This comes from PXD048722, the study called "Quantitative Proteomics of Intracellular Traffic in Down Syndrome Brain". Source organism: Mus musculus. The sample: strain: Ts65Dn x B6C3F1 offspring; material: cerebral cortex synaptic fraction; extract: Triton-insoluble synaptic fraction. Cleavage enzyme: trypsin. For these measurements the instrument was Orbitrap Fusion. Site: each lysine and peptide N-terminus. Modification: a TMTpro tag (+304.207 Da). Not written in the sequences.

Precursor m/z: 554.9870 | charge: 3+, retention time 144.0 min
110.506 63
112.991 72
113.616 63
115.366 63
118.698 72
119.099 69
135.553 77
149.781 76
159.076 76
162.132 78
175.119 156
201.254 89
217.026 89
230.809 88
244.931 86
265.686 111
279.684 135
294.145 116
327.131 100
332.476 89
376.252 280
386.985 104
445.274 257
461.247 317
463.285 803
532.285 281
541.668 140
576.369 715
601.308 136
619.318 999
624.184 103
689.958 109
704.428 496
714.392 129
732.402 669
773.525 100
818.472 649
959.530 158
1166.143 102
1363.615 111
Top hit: ASLQNLLSASQAR, firm, 99%
Modified residues: only the fixed ones | Calculated mass: 1661.9385 Da | Precursor error: +0.4 ppm | Intensity explained: 73% | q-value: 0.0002 | Protein match: Fumarylacetoacetase (Fah, P35505) | Neutral mass: 1661.939 Da | Order taken from the database: S10-A12
Assignments: int SA at 159.076, y1 at 175.119, b1 at 376.252, b2-H2O at 445.274, y4 at 461.247, b2 at 463.285, y5 at 532.285, b3 at 576.369, y6-H2O at 601.308, y6 at 619.318, b4 at 704.428, y7-H2O at 714.392, y7 at 732.402, b5 at 818.472, y9 at 959.530